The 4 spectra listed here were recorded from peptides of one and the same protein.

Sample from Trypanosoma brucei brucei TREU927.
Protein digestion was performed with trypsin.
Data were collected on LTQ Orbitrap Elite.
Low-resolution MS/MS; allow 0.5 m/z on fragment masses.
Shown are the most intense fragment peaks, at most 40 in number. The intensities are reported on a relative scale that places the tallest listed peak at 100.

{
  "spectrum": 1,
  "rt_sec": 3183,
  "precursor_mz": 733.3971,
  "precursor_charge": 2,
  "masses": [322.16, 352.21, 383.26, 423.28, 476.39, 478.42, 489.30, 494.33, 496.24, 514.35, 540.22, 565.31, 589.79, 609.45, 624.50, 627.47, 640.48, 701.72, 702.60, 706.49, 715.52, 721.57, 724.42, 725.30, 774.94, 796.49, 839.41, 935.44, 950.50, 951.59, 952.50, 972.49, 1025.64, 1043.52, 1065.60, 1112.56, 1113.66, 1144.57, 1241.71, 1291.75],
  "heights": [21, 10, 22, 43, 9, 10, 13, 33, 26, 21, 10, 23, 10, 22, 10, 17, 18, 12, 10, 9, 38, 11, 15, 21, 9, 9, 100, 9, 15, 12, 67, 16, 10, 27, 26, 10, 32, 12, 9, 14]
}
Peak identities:
- 839.41: y7
- 952.50: y8
- 423.28: y3
- 494.33: y4
- 1043.52: b10
- 1065.60: y9
- 496.24: b5-H2O
- 565.31: y5
- 609.45: b6-H2O
- 383.26: b4-H2O
- 514.35: b5
- 725.30: y6
- 322.16: y2
- 640.48: y11^2
- 627.47: b6
- 972.49: b9
- 1291.75: b12
- 1144.57: b11
- 1025.64: b10-H2O
- 589.79: y10^2
- 935.44: y8-NH3
Assignment: SVTLLLNC(cam)AATFR
Certainty: 0.99
Also possible: none

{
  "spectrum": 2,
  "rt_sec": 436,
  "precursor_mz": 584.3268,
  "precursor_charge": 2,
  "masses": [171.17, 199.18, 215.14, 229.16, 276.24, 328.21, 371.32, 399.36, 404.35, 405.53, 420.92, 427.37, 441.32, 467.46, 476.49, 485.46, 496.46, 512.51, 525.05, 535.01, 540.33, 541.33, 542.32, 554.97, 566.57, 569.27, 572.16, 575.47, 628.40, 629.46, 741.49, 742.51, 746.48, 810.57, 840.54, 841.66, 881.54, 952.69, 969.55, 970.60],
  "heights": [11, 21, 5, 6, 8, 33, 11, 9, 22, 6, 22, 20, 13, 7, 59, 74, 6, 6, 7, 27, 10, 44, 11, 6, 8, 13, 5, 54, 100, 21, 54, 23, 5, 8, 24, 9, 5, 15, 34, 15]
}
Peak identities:
- 628.40: y5
- 485.46: y8^2
- 476.49: y8-H2O^2
- 575.47: precursor-H2O^2
- 741.49: y6
- 541.33: y4
- 969.55: y8
- 328.21: b3
- 535.01: y9^2
- 840.54: y7
- 742.51: y6+i
- 404.35: y3
- 420.92: y7^2
- 199.18: b2
- 629.46: y5+i
- 427.37: b4
- 970.60: y8+i
- 542.32: y4+i
- 371.32: y6^2
- 171.17: a2
- 540.33: b5
- 399.36: a4
- 841.66: y7+i
- 276.24: y2
- 405.53: y3+i
- 512.51: a5
- 746.48: b7-H2O
Assignment: VVEVLSHQTR
Certainty: 0.99
Also possible: none

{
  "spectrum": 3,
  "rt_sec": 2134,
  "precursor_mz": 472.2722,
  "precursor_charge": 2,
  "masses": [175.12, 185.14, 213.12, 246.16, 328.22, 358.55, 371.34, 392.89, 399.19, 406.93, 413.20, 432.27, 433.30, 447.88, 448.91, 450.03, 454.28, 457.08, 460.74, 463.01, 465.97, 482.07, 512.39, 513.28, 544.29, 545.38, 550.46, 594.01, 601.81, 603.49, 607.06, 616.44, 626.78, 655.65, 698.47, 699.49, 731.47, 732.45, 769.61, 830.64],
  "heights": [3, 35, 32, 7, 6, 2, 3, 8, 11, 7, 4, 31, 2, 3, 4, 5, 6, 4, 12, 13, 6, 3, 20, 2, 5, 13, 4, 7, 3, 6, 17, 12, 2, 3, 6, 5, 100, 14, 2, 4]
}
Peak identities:
- 731.47: y6
- 185.14: a2
- 213.12: b2
- 432.27: y3
- 512.39: b5
- 732.45: y6+i
- 545.38: y4
- 463.01: precursor-H2O^2
- 616.44: y5
- 399.19: b4
- 246.16: y2
- 328.22: b3
- 698.47: b6
- 830.64: y7
- 175.12: y1
- 769.61: b7
- 513.28: b5+i
- 433.30: y3+i
Assignment: LVDALWAR
Certainty: 0.99
Also possible: none

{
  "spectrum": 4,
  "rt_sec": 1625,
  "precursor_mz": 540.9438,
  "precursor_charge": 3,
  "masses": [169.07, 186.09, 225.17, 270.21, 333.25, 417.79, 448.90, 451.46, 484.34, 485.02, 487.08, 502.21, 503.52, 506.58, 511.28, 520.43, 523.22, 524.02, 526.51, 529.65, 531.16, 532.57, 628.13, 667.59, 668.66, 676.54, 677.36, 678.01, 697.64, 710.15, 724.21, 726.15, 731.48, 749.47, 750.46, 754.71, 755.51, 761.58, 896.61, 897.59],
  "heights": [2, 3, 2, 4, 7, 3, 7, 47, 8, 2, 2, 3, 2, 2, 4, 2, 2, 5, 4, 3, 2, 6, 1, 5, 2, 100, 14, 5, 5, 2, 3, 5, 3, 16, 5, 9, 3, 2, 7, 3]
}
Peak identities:
- 676.54: y11^2
- 451.46: y11^3
- 754.71: y13^2
- 726.15: y12^2
- 270.21: b3
- 502.21: y4
Assignment: LGVPEDHSFHLVDR
Certainty: 0.95
Also possible: none

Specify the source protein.
RNA-editing substrate-binding complex 6 protein domain-containing protein (Tb06.4M18.600, Q584T3).

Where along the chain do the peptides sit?
SVTLLLNCAATFR (312-324), LGVPEDHSFHLVDR (481-494), LVDALWAR (535-542), VVEVLSHQTR (766-775).

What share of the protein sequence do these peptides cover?
Together they cover 45 out of 775 residues (6%).